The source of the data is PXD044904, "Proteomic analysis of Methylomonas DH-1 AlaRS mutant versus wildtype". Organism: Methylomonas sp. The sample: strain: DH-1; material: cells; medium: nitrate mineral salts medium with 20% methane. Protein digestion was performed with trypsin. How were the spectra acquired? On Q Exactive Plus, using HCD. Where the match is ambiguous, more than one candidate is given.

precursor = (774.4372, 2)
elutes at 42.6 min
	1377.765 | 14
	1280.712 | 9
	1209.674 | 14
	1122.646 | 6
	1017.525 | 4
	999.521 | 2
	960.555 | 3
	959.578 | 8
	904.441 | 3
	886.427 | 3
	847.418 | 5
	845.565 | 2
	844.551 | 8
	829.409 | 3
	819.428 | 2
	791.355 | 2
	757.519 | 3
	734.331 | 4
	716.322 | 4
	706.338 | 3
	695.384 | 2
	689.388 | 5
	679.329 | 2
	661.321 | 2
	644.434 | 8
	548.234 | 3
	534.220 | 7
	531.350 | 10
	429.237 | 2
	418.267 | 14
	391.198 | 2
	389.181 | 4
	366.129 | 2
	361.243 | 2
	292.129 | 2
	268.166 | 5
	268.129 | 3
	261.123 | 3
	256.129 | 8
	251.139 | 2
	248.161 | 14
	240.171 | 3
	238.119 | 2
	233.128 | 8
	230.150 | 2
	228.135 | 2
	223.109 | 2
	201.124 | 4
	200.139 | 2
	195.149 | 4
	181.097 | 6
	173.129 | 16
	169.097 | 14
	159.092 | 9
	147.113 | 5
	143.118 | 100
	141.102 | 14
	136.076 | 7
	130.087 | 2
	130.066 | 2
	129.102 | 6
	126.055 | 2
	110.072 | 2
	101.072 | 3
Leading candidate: [+57.0215]-IPASYDSLLLGITK
Chance of being right: 80%
Could also be: other 20%
Measured neutral mass: 1546.860 Da
Annotation: a1 at 143.118; int SL-CO at 173.129; int PA at 169.097; int PA-CO at 141.102; y13 at 1377.765; y4 at 418.267; y11 at 1209.674; y2 at 248.161; y5 at 531.350; y12 at 1280.712; y8 at 844.551; y9 at 959.578; int PAS at 256.129; y6 at 644.434; int PASYD at 534.220; Y immonium at 136.076; y1-H2O at 129.102; y10 at 1122.646; y13++ at 689.388; y1 at 147.113; b2 at 268.166; int SL at 201.124; b9 at 1017.525; y7 at 757.519; a2 at 240.171; b8-H2O at 886.427; b8 at 904.441; y3 at 361.243; y1-NH3 at 130.087; b7 at 791.355; y2-H2O at 230.150; int DSLL at 429.237; int SYD at 366.129; int PAS-H2O at 238.119; b9-H2O at 999.521